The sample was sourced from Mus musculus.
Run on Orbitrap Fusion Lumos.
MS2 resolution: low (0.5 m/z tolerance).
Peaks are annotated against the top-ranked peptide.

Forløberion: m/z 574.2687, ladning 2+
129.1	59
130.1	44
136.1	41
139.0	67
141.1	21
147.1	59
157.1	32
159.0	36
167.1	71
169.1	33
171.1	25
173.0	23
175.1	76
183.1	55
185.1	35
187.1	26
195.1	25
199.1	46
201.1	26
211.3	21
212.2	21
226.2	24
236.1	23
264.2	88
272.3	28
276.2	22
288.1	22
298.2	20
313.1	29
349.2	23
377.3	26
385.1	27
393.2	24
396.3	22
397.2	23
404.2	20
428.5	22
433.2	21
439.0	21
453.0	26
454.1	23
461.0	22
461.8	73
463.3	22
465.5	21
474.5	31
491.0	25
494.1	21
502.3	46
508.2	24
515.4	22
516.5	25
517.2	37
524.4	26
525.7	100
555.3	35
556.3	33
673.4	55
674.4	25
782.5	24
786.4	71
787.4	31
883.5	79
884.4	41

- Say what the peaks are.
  {"y1": 175.1, "y5": 673.4, "y6": 786.4, "y7": 883.5, "y8²⁺": 491.0, "y1-H2O": 157.1, "b2-H3PO4": 167.1, "b3-H3PO4": 264.2, "b4-H3PO4": 377.3, "parent-H3PO4²⁺": 525.7, "Imm-W": 159.0, "y5 isotope": 674.4, "y7 isotope": 884.4}

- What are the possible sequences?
  S(ph)PPITPNWR (99%)

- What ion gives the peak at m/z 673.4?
  m/z 673.4 is identified as y5, representing the last 5 residues (TPNWR), charge 1+.

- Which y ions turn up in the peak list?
  y1, y5, y6, y7 and y8.

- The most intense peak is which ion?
  That's parent-H3PO4²⁺ at m/z 525.7, in other words the whole peptide after loss of phosphoric acid.

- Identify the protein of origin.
  Tyrosine-protein phosphatase non-receptor type 3 (Ptpn3, A2ALK8), residues 372 to 380.